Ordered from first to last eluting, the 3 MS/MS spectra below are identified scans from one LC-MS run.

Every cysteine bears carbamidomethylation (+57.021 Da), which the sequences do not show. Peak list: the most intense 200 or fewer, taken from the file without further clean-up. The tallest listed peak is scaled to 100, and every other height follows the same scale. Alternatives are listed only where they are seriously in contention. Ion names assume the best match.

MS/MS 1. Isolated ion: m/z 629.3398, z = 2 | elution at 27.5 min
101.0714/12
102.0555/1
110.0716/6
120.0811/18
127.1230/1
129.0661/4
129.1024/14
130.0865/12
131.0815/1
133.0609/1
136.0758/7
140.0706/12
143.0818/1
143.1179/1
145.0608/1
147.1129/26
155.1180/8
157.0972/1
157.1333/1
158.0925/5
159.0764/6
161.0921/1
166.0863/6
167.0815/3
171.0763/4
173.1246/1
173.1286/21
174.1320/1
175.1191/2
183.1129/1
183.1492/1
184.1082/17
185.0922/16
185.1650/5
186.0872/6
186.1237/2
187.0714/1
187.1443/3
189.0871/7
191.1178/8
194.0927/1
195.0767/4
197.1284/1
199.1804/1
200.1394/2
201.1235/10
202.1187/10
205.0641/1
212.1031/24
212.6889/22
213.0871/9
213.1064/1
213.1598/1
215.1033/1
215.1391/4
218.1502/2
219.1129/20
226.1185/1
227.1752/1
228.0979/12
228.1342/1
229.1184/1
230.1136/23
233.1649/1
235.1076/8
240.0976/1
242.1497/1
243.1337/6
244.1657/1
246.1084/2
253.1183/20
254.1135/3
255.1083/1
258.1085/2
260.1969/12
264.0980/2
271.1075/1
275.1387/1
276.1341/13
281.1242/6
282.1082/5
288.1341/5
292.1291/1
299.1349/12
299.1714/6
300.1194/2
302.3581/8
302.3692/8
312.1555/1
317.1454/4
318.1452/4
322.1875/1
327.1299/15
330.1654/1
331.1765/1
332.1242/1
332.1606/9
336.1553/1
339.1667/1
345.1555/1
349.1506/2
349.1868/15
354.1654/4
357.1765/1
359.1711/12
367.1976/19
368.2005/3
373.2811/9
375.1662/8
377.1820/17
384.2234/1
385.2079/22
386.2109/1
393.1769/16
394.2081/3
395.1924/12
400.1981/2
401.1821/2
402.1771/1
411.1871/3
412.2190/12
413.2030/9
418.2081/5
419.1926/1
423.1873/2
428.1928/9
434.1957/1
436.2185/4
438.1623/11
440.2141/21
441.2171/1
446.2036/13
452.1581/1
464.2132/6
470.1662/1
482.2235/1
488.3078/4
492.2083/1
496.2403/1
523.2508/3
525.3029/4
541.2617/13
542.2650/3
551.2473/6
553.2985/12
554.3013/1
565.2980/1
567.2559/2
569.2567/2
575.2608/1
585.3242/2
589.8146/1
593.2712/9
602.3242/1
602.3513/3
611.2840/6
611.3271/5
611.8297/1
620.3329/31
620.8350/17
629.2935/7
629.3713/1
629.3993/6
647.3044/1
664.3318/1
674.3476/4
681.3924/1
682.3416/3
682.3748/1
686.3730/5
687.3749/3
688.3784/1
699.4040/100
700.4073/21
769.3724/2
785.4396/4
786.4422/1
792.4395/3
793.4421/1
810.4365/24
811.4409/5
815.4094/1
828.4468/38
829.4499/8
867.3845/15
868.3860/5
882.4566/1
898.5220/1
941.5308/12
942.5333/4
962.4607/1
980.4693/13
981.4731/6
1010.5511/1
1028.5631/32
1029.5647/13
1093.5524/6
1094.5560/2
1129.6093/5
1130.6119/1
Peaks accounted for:
- y1, 147.1129
- y2, 260.1969
- y3, 373.2811
- y4, 488.3078
- y5, 602.3513
- y6, 699.4040
- y7, 828.4468
- y8, 941.5308
- y9, 1028.5631
- y10, 1129.6093
- b2, 230.1136
- b3, 317.1454
- y1-H2O, 129.1024
- y1-NH3, 130.0865
- y5-NH3, 585.3242
- y6-H2O, 681.3924
- y6-NH3, 682.3748
- y7-H2O, 810.4365
- y9-H2O, 1010.5511
- b2-H2O, 212.1031
- b2-NH3, 213.0871
- b3-H2O, 299.1349
- b3-NH3, 300.1194
- b4-H2O, 412.2190
- b4-NH3, 413.2030
- b5-H2O, 541.2617
- b8-H2O, 867.3845
- b9-H2O, 980.4693
- b10-H2O, 1093.5524
- a1, 101.0714
- a2, 202.1187
- p-H2O²⁺, 620.3329
- internal TS-CO, 161.0921
- internal TS-H2O, 171.0763
- internal SI-CO, 173.1286
- internal SI-H2O, 183.1129
- internal TS, 189.0871
- internal LI-CO, 199.1804
- internal SI, 201.1235
- internal IE-CO, 215.1391
- internal LI, 227.1752
- internal DL, 229.1184
- internal IE, 243.1337
- internal SIE-H2O, 312.1555
- internal PND, 327.1299
- internal SIE, 330.1654
- internal PNDL, 440.2141
- internal PNDLI, 553.2985
- imm. E, 102.0555
- internal SI-CO iso1, 174.1320
- b2-H2O iso1, 213.1064
- internal PNDL iso1, 441.2171
- b5-H2O iso1, 542.2650
- internal PNDLI iso1, 554.3013
- p-H2O²⁺ iso1, 620.8350
- y6 iso1, 700.4073
- y7-H2O iso1, 811.4409
- y7 iso1, 829.4499
- b8-H2O iso1, 868.3860
- y8 iso1, 942.5333
- b9-H2O iso1, 981.4731
- y9 iso1, 1029.5647
- b10-H2O iso1, 1094.5560
- y10 iso1, 1130.6119
Peptide matches:
- QTSIEPNDLIK	confident

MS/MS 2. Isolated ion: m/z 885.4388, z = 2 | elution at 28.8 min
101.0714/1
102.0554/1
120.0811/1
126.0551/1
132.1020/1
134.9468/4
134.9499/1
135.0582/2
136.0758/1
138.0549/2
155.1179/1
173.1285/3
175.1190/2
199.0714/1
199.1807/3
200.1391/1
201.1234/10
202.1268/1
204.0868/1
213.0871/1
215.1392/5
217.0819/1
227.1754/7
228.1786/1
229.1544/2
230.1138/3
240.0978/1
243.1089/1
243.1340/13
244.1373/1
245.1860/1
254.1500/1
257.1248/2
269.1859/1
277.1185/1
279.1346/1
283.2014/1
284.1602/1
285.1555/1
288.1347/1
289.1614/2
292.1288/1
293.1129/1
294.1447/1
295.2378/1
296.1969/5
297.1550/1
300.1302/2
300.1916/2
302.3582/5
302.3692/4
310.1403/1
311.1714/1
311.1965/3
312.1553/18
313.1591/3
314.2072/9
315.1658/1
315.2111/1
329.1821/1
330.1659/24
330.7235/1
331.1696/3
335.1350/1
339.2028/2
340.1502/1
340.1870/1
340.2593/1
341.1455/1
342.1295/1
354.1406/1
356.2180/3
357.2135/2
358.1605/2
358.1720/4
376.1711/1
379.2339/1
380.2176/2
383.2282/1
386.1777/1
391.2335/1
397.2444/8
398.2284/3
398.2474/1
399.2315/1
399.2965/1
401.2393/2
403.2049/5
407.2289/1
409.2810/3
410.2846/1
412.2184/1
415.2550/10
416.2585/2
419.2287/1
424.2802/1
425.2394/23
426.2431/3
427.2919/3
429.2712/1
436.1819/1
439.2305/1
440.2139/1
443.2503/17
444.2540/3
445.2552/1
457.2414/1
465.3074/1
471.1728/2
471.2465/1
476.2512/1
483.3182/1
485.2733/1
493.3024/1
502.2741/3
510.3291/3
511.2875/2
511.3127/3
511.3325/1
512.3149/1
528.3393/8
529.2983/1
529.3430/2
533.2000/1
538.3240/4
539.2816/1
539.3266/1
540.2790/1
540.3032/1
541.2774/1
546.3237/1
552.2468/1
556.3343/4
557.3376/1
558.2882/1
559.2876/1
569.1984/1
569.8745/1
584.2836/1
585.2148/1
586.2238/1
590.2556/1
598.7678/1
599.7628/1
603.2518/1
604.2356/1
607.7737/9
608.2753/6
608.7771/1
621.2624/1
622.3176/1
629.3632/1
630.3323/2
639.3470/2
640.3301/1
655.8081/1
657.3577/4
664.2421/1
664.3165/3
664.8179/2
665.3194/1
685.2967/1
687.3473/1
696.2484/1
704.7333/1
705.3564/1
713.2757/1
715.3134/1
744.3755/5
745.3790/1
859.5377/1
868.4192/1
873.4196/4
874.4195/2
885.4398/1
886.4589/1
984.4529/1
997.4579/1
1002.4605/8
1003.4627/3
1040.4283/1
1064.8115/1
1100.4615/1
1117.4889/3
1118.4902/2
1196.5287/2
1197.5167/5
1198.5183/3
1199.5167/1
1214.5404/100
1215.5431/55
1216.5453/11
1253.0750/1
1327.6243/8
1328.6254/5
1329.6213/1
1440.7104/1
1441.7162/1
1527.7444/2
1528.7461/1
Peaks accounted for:
- y1, 175.1190
- y2, 289.1614
- y3, 403.2049
- y4, 502.2741
- y5, 630.3323
- y6, 744.3755
- y7, 873.4196
- y8, 1002.4605
- y9, 1117.4889
- y10, 1214.5404
- y10²⁺, 607.7737
- y11, 1327.6243
- y11²⁺, 664.3165
- y12, 1440.7104
- y13, 1527.7444
- b2, 243.1340
- b3, 330.1659
- b4, 443.2503
- b5, 556.3343
- y3-NH3, 386.1777
- y8-H2O, 984.4529
- y9-NH3, 1100.4615
- y10-H2O, 1196.5287
- y10-NH3, 1197.5167
- y10-H2O²⁺, 598.7678
- y11-NH3²⁺, 655.8081
- b3-H2O, 312.1553
- b4-H2O, 425.2394
- b5-H2O, 538.3240
- a2, 215.1392
- a4, 415.2550
- a5, 528.3393
- p²⁺, 885.4398
- internal SL-CO, 173.1285
- internal ES-H2O, 199.0714
- internal LL-CO, 199.1807
- internal SL, 201.1234
- internal PD, 213.0871
- internal ES, 217.0819
- internal LL, 227.1754
- internal NQ, 243.1089
- internal SLL-H2O, 296.1969
- internal SLL, 314.2072
- internal PDE, 342.1295
- internal PDEE, 471.1728
- internal PDEEN, 585.2148
- internal PDEENQ, 713.2757
- imm. Q, 101.0714
- imm. E, 102.0554
- internal SL iso1, 202.1268
- internal LL iso1, 228.1786
- b2 iso1, 244.1373
- b3-H2O iso1, 313.1591
- internal SLL iso1, 315.2111
- b3 iso1, 331.1696
- a4 iso1, 416.2585
- b4-H2O iso1, 426.2431
- b4 iso1, 444.2540
- b4 iso2, 445.2552
- a5 iso1, 529.3430
- b5-H2O iso1, 539.3266
- b5 iso1, 557.3376
- y10²⁺ iso1, 608.2753
- y10²⁺ iso2, 608.7771
- y11²⁺ iso1, 664.8179
- y11²⁺ iso2, 665.3194
- y6 iso1, 745.3790
- y7 iso1, 874.4195
- y8 iso1, 1003.4627
- y9 iso1, 1118.4902
- y10-NH3 iso1, 1198.5183
- y10-NH3 iso2, 1199.5167
- y10 iso1, 1215.5431
- y10 iso2, 1216.5453
- y11 iso1, 1328.6254
- y11 iso2, 1329.6213
- y12 iso1, 1441.7162
- y13 iso1, 1528.7461
Peptide matches:
- LESLLPDEENQVNNR	confident

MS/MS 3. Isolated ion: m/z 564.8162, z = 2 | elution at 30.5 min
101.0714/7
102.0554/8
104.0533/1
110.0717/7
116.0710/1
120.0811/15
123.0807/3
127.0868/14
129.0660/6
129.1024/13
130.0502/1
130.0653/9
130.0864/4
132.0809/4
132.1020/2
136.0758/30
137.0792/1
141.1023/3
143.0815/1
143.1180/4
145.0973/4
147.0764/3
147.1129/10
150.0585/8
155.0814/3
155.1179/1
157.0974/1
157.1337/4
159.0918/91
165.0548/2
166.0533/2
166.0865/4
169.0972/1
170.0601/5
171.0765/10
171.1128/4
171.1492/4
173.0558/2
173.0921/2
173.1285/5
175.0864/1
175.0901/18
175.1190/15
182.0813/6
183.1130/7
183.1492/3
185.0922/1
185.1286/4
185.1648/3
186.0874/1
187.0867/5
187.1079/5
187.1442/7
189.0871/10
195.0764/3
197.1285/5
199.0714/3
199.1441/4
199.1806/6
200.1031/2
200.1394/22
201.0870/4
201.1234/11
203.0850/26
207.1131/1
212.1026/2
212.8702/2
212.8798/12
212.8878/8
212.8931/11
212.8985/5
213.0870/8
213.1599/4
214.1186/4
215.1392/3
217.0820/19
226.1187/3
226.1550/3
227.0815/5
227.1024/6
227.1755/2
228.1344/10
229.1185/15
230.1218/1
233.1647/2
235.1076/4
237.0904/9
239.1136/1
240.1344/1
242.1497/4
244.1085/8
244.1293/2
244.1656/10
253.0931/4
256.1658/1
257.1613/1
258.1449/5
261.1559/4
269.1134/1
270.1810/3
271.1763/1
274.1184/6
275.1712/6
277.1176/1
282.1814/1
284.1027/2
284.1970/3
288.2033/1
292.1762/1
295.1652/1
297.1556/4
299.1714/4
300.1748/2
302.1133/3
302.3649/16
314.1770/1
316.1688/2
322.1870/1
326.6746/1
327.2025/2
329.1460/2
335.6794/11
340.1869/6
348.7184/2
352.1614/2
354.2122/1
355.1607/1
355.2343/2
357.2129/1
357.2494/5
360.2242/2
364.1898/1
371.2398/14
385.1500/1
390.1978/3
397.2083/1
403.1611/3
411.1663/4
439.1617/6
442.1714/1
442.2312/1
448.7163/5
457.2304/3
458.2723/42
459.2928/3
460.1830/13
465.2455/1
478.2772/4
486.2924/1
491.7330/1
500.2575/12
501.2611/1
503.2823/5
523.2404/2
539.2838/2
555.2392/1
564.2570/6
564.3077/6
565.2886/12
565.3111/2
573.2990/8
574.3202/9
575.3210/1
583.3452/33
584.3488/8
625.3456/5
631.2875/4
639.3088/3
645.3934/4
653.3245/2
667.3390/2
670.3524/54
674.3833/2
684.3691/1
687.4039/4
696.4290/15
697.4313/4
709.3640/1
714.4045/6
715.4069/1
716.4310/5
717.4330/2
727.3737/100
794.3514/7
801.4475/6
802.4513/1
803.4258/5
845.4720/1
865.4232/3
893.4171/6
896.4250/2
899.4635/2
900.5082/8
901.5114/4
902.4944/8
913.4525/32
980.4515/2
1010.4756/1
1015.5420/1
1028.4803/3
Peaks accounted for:
- y1, 147.1129
- y2, 275.1712
- y3, 390.1978
- y4, 503.2823
- y5, 574.3202
- y6, 687.4039
- y7, 801.4475
- y8, 900.5082
- y9, 1015.5420
- b2, 229.1185
- b4, 442.2312
- y1-H2O, 129.1024
- y1-NH3, 130.0864
- y2-H2O, 257.1613
- y2-NH3, 258.1449
- a2, 201.1234
- imm. Q, 101.0714
- b2 iso1, 230.1218
- y5 iso1, 575.3210
- y7 iso1, 802.4513
- y8 iso1, 901.5114
Peptide matches:
- LDVNLALDQK	fairly confident

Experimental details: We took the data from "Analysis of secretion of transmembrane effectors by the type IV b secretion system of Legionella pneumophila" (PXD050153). This sample is of Legionella pneumophila origin. Protease used: trypsin. MS instrument: Q Exactive | fragmentation: HCD.